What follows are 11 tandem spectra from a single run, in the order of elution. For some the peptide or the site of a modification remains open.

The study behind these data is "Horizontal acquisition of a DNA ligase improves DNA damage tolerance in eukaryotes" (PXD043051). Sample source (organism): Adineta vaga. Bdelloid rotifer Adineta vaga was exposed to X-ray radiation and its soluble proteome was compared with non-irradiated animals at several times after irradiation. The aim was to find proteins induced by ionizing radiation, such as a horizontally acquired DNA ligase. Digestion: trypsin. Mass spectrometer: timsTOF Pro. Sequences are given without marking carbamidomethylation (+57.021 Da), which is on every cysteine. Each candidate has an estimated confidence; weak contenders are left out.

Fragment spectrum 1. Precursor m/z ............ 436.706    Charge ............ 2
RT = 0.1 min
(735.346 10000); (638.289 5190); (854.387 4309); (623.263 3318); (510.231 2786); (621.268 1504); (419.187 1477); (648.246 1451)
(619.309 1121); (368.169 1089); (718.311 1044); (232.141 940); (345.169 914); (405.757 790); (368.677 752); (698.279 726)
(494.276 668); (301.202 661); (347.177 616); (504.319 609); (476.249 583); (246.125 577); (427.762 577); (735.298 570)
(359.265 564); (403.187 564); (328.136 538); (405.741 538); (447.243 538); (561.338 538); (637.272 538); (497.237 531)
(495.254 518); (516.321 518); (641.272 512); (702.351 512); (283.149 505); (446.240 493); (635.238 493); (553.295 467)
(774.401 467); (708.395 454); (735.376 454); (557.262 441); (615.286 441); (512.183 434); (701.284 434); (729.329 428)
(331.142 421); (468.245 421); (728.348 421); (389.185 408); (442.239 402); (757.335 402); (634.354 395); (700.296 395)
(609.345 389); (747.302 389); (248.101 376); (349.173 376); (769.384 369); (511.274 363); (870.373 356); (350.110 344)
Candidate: HPQYDGR
Reliability: 80%
Peak labels: 232.141: y(2) +GR | 510.231: y(4) +YD | 638.289: y(5) +Q | 735.346: y(6) +P | 368.169: y(6)²⁺ | 641.272: b(5) | 698.279: b(6) +G | 621.268: y(5)-NH3 | 718.311: y(6)-NH3 | 345.169: b(3)-H2O | 623.263: b(5)-H2O | 389.185: internal PQY

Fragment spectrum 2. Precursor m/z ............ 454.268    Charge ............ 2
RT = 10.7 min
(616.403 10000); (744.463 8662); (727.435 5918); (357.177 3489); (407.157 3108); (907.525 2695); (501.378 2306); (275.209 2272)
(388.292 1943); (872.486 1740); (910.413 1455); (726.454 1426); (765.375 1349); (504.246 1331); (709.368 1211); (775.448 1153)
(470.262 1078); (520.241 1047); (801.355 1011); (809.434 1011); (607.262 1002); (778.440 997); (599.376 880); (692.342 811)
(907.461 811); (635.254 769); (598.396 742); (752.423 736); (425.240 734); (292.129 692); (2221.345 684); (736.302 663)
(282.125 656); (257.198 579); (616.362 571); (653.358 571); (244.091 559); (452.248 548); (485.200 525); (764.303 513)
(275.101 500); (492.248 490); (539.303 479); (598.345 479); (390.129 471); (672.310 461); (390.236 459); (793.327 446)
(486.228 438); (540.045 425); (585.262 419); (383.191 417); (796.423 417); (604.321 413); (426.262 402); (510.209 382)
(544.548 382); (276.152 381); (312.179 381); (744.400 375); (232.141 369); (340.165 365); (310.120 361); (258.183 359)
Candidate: YQDLIKK
Reliability: 90%
Peak labels: 275.209: y(2) +KK | 388.292: y(3) +I | 501.378: y(4) +L | 616.403: y(5) +D | 744.463: y(6) +Q | 292.129: b(2) +YQ | 407.157: b(3) +D | 520.241: b(4) +L | 257.198: y(2)-H2O | 258.183: y(2)-NH3 | 598.396: y(5)-H2O | 599.376: y(5)-NH3 | 726.454: y(6)-H2O | 727.435: y(6)-NH3 | 275.101: b(2)-NH3 | 390.129: b(3)-NH3 | 744.400: b(6)-NH3 | 492.248: a(4) | 907.525: prec | 244.091: internal QD | 357.177: internal QDL | 470.262: internal QDLI

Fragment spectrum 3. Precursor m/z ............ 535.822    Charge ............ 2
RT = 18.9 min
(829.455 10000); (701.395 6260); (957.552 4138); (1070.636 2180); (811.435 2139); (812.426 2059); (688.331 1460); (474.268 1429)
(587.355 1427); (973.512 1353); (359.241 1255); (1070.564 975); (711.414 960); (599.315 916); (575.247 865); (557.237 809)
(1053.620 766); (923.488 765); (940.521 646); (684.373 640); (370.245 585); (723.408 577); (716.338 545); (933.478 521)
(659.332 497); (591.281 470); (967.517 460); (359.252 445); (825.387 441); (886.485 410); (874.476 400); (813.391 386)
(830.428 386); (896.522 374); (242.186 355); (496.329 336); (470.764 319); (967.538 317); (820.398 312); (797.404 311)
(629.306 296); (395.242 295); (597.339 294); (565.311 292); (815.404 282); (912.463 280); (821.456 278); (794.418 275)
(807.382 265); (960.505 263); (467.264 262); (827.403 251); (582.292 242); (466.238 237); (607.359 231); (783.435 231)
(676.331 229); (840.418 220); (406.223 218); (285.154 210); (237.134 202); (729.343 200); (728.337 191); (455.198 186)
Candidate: LKQNLDALR
Reliability: 65%
Other candidates: LKQNIDALR - 35%
Mass alone cannot separate the I and L versions.
Peak labels under the best match: 359.241: y(3) +ALR | 474.268: y(4) +D | 587.355: y(5) +L | 701.395: y(6) +N | 829.455: y(7) +Q | 957.552: y(8) +K | 242.186: b(2) +LK | 370.245: b(3) +Q | 783.435: b(7) | 896.522: b(8) +L | 684.373: y(6)-NH3 | 811.435: y(7)-H2O | 812.426: y(7)-NH3 | 406.223: y(7)-H2O²⁺ | 940.521: y(8)-NH3 | 470.764: y(8)-NH3²⁺ | 467.264: b(4)-NH3 | 1070.636: prec

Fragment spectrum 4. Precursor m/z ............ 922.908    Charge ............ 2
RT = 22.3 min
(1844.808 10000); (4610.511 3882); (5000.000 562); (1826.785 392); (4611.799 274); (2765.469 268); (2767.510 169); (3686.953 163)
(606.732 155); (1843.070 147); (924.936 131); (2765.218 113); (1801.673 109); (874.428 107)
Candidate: CRDDSETANYISANTK
Reliability: 40%
Peak labels: 606.732: b(10)²⁺ | 1844.808: prec

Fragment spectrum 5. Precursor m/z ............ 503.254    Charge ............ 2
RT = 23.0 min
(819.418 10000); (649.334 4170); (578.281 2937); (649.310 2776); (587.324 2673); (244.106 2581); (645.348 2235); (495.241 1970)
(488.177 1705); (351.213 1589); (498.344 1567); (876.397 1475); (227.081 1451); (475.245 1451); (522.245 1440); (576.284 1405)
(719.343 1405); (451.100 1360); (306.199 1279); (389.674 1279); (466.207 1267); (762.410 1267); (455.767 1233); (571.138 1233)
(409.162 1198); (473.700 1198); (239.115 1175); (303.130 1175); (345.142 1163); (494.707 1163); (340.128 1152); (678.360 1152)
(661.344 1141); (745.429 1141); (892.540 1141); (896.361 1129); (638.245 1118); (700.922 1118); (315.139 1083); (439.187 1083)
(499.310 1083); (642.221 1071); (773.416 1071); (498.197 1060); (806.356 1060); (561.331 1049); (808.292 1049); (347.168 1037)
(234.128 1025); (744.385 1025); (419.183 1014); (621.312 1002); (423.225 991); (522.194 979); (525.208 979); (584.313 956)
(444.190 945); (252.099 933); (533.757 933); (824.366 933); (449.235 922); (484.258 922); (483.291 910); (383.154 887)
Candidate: WGIAESQSK
Reliability: 90%
Peak labels: 449.235: y(4) | 578.281: y(5) +E | 649.310: y(6) +A | 762.410: y(7) +I | 819.418: y(8) +G | 244.106: b(2) +WG | 744.385: y(7)-H2O | 303.130: internal SQS | 345.142: internal ESQ

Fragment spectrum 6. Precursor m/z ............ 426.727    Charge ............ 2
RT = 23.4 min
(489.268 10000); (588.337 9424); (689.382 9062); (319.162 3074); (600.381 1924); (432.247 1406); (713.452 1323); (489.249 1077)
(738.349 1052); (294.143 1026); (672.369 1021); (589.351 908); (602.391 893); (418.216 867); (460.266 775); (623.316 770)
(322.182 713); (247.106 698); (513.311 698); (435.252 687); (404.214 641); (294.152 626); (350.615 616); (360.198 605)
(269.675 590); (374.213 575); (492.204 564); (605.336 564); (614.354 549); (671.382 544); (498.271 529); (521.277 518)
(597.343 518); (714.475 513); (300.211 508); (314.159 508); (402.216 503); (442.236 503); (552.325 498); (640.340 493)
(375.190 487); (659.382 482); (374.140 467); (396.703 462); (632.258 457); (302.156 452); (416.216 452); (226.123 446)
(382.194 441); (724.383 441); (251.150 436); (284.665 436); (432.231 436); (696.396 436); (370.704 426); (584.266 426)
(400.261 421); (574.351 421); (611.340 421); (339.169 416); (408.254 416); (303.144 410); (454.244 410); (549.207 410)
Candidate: YTVGLGDK
Reliability: 95%
Peak labels: 319.162: y(3) +GDK | 432.247: y(4) +L | 489.268: y(5) +G | 588.337: y(6) +V | 689.382: y(7) +T | 247.106: b(2)-H2O | 418.216: prec-NH3²⁺

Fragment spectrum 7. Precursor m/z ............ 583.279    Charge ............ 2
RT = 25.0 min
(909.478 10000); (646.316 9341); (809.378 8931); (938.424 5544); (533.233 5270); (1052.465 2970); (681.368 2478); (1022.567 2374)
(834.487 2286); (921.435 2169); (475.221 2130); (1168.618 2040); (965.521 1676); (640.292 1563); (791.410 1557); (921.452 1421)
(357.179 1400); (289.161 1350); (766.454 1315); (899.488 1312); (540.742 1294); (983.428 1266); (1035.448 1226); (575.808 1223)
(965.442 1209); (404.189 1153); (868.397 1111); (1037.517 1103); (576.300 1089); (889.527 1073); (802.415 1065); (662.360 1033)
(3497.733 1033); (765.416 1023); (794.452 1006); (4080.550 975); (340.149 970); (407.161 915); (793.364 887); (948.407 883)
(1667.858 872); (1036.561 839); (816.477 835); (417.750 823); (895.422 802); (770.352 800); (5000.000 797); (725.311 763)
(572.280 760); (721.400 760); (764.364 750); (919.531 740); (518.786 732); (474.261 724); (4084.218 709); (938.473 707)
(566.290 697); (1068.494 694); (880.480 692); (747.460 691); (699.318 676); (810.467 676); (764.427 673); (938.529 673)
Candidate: LNEYIEDNR
Reliability: 99%
Peak labels: 289.161: y(2) +NR | 404.189: y(3) +D | 533.233: y(4) +E | 646.316: y(5) +I | 809.378: y(6) +Y | 938.424: y(7) +E | 1052.465: y(8) +N | 357.179: b(3) +LNE | 1035.448: y(8)-NH3 | 340.149: b(3)-NH3

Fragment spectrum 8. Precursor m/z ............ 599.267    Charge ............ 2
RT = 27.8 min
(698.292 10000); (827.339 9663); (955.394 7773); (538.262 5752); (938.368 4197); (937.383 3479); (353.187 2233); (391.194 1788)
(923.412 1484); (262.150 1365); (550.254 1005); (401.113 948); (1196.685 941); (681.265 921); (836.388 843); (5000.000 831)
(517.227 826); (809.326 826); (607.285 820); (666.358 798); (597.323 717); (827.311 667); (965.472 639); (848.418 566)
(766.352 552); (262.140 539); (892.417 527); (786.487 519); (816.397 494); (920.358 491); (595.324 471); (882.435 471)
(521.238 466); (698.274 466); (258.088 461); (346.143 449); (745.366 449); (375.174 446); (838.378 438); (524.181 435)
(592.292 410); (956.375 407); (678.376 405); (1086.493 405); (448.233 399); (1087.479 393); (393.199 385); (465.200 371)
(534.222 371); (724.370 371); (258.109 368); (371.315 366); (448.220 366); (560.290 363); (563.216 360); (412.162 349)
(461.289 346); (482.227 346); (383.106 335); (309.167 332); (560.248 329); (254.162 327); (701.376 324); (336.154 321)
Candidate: ELQECFESR
Reliability: 99%
Peak labels: 262.150: y(2) +SR | 391.194: y(3) +E | 538.262: y(4) +F | 698.292: y(5) +C | 827.339: y(6) +E | 955.394: y(7) +Q | 521.238: y(4)-NH3 | 681.265: y(5)-NH3 | 809.326: y(6)-H2O | 937.383: y(7)-H2O | 938.368: y(7)-NH3 | 482.227: b(4)-H2O | 258.109: internal QE | 524.181: internal CFES

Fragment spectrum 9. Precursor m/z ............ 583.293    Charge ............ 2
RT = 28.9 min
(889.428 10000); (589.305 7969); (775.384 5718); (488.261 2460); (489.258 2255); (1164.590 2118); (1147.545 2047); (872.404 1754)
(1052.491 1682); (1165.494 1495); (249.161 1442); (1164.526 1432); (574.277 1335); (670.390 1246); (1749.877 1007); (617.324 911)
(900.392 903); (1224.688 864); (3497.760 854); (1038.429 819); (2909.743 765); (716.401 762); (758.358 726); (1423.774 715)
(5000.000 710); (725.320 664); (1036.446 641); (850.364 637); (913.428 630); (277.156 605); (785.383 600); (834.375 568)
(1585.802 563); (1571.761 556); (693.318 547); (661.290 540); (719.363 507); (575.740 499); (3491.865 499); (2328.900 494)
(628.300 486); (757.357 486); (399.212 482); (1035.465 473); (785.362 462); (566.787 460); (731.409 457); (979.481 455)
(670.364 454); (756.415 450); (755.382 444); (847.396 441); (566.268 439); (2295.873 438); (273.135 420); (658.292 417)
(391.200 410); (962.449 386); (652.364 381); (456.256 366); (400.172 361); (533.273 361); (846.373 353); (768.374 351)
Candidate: LYNWTGQQR
Reliability: 98%
Peak labels: 488.261: y(4) | 589.305: y(5) +T | 775.384: y(6) +W | 889.428: y(7) +N | 1052.491: y(8) +Y | 277.156: b(2) +LY | 391.200: b(3) +N | 758.358: y(6)-NH3 | 872.404: y(7)-NH3 | 1035.465: y(8)-NH3 | 661.290: b(5)-NH3 | 846.373: b(7)-NH3 | 249.161: a(2)

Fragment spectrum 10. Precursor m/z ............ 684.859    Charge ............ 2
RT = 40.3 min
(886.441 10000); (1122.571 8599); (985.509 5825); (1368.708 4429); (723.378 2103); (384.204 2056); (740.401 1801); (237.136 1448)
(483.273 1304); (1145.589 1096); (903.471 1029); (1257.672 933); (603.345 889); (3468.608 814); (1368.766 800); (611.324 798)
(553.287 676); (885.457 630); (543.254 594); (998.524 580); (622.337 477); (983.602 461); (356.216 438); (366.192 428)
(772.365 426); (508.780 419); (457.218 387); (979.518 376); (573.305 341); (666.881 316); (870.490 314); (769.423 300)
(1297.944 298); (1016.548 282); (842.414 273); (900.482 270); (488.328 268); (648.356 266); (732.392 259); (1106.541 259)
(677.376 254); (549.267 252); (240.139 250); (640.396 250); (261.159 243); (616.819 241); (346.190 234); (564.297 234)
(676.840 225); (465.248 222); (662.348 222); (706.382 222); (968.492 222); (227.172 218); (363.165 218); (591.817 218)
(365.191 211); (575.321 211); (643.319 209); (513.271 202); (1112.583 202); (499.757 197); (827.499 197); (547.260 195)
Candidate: FVHVYTFNSVR
Reliability: 98%
Peak labels: 622.337: y(5) | 723.378: y(6) +T | 886.441: y(7) +Y | 985.509: y(8) +V | 1122.571: y(9) +H | 611.324: y(10)²⁺ +V | 384.204: b(3) +FVH | 483.273: b(4) +V | 968.492: y(8)-NH3 | 366.192: b(3)-H2O | 365.191: b(6)-H2O²⁺ | 1368.708: prec | 237.136: internal VH | 363.165: internal TFN

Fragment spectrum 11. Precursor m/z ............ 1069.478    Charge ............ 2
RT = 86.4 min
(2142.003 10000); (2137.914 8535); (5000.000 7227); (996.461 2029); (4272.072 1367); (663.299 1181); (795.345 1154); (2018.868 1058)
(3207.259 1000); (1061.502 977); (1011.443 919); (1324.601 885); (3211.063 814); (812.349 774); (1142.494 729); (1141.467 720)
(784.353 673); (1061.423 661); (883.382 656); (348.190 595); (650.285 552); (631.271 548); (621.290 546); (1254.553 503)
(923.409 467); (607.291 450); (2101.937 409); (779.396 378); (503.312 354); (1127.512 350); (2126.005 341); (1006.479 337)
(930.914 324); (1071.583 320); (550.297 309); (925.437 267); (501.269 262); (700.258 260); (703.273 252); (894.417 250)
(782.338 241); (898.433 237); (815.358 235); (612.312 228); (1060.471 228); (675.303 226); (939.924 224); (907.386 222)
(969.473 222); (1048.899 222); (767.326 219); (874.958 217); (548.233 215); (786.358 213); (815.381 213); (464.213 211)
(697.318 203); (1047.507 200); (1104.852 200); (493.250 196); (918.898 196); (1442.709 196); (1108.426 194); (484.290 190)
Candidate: GYADLEYAIMSQMGCVSDK
Reliability: 60%
Peak labels: 1011.443: y(9) | 812.349: b(7) | 883.382: b(8) +A | 996.461: b(9) +I | 1127.512: b(10) +M | 631.271: b(6)-H2O | 1324.601: b(12)-H2O | 784.353: a(7) | 1060.471: prec-H2O²⁺